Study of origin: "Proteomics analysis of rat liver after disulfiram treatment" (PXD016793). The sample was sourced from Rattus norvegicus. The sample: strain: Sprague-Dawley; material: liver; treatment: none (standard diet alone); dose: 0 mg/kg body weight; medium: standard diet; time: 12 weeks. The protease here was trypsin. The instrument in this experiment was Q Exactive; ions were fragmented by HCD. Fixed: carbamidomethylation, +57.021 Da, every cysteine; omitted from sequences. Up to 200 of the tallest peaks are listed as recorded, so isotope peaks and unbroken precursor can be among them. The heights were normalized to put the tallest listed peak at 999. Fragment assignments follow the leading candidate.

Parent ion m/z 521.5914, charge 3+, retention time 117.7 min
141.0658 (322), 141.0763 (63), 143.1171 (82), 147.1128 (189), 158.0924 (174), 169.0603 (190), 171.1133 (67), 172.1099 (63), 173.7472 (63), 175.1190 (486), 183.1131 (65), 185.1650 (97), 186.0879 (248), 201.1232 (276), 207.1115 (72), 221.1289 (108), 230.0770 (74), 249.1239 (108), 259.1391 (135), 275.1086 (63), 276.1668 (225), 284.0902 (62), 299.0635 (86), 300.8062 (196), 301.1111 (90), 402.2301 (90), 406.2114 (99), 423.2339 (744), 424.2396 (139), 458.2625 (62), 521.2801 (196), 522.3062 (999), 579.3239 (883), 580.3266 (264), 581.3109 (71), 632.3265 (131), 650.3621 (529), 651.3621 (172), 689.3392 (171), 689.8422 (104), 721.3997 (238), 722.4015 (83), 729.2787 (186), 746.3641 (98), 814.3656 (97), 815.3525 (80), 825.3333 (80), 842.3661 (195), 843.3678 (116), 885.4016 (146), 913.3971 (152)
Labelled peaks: no assignments
Peptide: unidentified